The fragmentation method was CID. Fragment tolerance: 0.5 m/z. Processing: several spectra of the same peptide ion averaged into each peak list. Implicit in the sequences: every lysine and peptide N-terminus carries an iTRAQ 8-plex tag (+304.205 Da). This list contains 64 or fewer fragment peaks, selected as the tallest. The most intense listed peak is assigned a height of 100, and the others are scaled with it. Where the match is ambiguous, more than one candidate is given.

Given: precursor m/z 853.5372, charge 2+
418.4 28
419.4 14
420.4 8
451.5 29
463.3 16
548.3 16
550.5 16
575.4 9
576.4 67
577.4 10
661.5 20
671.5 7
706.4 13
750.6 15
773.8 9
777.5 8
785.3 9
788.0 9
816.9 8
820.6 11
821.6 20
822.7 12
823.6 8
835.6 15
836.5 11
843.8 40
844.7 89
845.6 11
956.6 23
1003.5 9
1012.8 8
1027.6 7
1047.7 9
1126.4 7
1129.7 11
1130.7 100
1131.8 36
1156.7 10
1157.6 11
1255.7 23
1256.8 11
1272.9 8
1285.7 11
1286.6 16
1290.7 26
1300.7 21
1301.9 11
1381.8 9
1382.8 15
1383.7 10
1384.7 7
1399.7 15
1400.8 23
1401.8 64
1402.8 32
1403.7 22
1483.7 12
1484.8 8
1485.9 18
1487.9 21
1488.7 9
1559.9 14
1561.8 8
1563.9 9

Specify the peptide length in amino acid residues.
It contains 11 residues.

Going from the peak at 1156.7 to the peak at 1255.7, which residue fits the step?
The difference is 99.0, which corresponds to valine (V), residue mass 99.1.

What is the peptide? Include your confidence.
TGLPGLIAEVK (firm, 99%)

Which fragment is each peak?
451.5 (y1) | 463.3 (b2) | 548.3 (a3) | 550.5 (y2) | 576.4 (b3) | 577.4 (b3 isotope) | 661.5 (y3-18) | 750.6 (y4) | 843.8 (b6) | 844.7 (precursor-18(2+)) | 956.6 (b7) | 1027.6 (b8) | 1130.7 (y8) | 1131.8 (y8 isotope) | 1156.7 (b9) | 1255.7 (b10) | 1256.8 (b10 isotope) | 1300.7 (y10)

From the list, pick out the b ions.
b2, b3, b6, b7, b8, b9 and b10.

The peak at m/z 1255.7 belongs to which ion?
Ion b10 is the peak at m/z 1255.7: the first 10 residues (TGLPGLIAEV), charge 1+.

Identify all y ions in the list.
y1, y2, y4, y8 and y10.